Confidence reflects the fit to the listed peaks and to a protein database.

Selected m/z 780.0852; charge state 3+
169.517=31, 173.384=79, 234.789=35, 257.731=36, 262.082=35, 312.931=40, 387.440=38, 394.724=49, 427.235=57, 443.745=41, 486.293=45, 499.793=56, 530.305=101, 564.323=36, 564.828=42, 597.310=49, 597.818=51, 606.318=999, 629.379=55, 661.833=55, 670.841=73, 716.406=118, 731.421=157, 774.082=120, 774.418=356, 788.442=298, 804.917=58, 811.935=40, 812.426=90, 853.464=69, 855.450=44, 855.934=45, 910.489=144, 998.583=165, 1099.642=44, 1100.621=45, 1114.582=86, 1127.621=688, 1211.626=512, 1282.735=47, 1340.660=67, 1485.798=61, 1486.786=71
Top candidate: RQVFSIGPLEPGFGHSVGNALR
How sure: 90%
Mods: none
Elemental formula: C105H164N32O29
Monoisotopic mass: 2337.2342 Da
Mass error: -0.2 ppm
Explained intensity: 84%
Backbone bonds with an ion: 10 of 21
Protein match: DNA-directed RNA polymerase subunit alpha (rpoA, A0A0D8FWV2)
Residues: 19-40
Order taken from the database: R1-I6, P8-L9, G12-F13, G18-R22
Matched peaks: [(394.72, "b7^2+"), (427.24, "y8^2+"), (499.79, "b9^2+"), (530.31, "y5"), (564.32, "b10^2+"), (564.83, "b10^2+ isotope"), (597.31, "y12-H2O^2+"), (606.32, "y12^2+"), (629.38, "y6"), (661.83, "y13-H2O^2+"), (670.84, "y13^2+"), (716.41, "y7"), (731.42, "b6"), (774.08, "parent-H2O^3+"), (774.42, "parent-NH3^3+"), (788.44, "b7"), (811.94, "b15^2+"), (853.46, "y8"), (855.45, "b16^2+"), (910.49, "y9"), (998.58, "b9"), (1114.58, "y11"), (1127.62, "b10"), (1211.63, "y12"), (1340.66, "y13"), (1485.80, "b14")]

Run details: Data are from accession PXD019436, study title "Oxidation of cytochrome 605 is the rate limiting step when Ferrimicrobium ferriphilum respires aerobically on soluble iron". Source species: Ferrimicrobium acidiphilum DSM 19497. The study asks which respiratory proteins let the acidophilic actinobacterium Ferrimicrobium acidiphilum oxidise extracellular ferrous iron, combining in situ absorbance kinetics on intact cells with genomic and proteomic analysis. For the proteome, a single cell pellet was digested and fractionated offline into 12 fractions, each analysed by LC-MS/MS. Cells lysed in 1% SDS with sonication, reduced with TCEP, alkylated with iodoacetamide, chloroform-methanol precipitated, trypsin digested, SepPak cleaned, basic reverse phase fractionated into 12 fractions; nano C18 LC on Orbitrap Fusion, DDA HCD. The sample: strain: DSM 19497; material: cells. The digestion used trypsin. The mass spectrometer used was Orbitrap Fusion, with HCD as the fragmentation method.